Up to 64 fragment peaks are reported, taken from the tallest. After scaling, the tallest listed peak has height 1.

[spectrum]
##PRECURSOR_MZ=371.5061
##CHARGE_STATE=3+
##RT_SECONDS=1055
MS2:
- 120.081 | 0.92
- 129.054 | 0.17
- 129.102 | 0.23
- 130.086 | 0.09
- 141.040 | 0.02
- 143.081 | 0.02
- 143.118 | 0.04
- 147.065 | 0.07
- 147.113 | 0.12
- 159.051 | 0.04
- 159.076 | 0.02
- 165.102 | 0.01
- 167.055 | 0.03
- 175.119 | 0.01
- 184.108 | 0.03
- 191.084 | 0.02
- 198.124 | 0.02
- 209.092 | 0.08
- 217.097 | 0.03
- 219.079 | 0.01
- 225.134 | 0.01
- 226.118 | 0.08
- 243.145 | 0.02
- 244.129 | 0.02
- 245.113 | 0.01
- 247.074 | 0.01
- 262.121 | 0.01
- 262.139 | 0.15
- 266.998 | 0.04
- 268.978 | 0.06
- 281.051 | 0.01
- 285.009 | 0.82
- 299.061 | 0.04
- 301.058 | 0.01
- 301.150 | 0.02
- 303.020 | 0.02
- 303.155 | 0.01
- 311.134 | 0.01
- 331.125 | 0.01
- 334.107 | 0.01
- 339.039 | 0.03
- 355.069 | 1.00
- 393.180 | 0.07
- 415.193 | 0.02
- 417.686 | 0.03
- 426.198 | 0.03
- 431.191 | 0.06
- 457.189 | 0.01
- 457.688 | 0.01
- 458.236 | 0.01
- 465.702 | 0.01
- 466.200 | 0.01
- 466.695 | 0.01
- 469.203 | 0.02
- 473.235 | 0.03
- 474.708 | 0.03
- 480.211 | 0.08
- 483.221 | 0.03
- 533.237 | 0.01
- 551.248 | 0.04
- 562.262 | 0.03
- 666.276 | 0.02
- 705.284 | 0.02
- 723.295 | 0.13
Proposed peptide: FNKGDASMDK
Match probability: 99%
Molecular formula: C46H73N13O17S | Monoisotopic mass: 1111.4968 Da | Precursor error: -0.3 ppm | Observed mass: 1111.496 Da
Marked peaks:
immonium F	120.08
y_1-H2O	129.10
y_2	262.14
y_7	723.30
y_1	147.11
y_1-NH3	130.09
y_4	480.21
y_3	393.18
y_5	551.25
y_8-NH3++	417.69
y_9-NH3++	474.71
b_5	562.26
y_9++	483.22
internal NKGD	415.19
y_2-H2O	244.13
y_7-H2O	705.28
y_6	666.28
internal KGD	301.15
y_2-NH3	245.11
y_5-H2O	533.24
internal GDAS	331.13
internal SMD	334.11
b_2	262.12

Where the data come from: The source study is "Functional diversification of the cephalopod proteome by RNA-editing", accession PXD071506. Species listed for the study: Homo sapiens and Doryteuthis pealeii. The peptides result from digestion with trypsin. Spectra were acquired by HCD fragmentation; the instrument was Orbitrap Exploris 480.